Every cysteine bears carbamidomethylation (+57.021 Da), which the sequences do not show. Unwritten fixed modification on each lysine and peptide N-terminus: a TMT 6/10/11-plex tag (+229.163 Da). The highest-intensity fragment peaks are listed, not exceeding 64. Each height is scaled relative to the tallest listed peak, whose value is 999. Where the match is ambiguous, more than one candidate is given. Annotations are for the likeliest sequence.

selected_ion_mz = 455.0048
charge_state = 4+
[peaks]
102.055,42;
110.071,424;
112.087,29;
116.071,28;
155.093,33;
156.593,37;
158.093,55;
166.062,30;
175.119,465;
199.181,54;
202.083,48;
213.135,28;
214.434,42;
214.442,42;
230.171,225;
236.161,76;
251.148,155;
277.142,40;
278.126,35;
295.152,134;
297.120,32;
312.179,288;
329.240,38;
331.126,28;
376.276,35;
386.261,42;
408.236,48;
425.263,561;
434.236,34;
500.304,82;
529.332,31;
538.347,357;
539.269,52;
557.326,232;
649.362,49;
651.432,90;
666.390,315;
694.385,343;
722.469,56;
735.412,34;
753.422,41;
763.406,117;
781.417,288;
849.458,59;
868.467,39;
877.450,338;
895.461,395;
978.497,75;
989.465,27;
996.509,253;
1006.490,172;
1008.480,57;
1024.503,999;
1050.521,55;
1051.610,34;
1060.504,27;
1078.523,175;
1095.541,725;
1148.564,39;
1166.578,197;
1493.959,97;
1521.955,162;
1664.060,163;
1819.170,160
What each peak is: y1 +R 175.12, y2 +H 312.18, y2++ 156.59, y3 +L 425.26, y3++ 213.14, y4 +I 538.35, y5 +L 651.43, y6 +A 722.47, b1 +V 329.24, b2 +G 386.26, b3 +N 500.30, b4 +G 557.33, b5 +H 694.39, b6 +S 781.42, b7 +N 895.46, b8 +E 1024.50, b9 +A 1095.54, b10 +A 1166.58, b13++ +LIL 753.42, y1-NH3 158.09, y2-NH3 295.15, y3-NH3 408.24, b6-H2O 763.41, b7-H2O 877.45, b8-H2O 1006.49, b9-NH3 1078.52, b9-H2O++ 539.27, b10-H2O 1148.56, a4 529.33, a5 666.39, a8 996.51, internal-SN 202.08, internal-SNE 331.13, imm E 102.06, imm H 110.07, imm R-NH3 112.09, tag ion 230.17
Plausible peptides:
1. VGNGHSNEAALILHR [confident]
Modifications: only the fixed ones | Formula: C75[13C]4H130N25[15N]O23 | Monoisotopic mass: 1815.9907 Da | Error: -0.3 ppm | Protein: Alpha-mannosidase 2 (MAN2A1, Q16706) | Protein positions: 1058-1072 | Measured neutral mass: 1815.990 Da

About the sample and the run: Taxonomy: Homo sapiens. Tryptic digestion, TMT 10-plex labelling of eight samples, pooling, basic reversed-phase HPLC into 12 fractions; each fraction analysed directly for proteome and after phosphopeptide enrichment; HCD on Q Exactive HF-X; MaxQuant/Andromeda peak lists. Experimental condition: strain: iPSC line with NKX2-1 GFP and SFTPC tdTomato reporters; material: iPSC-derived alveolar epithelial type 2 cells; genotype: doxycycline-inducible KRAS G12D in AAVS1; extract: whole proteome; tmt mix: doxycycline vs vehicle. Proteins were digested with trypsin. The data come from Q Exactive HF-X. Multiply charged fragments may be listed at their singly charged m/z, since the data were charge-deconvoluted.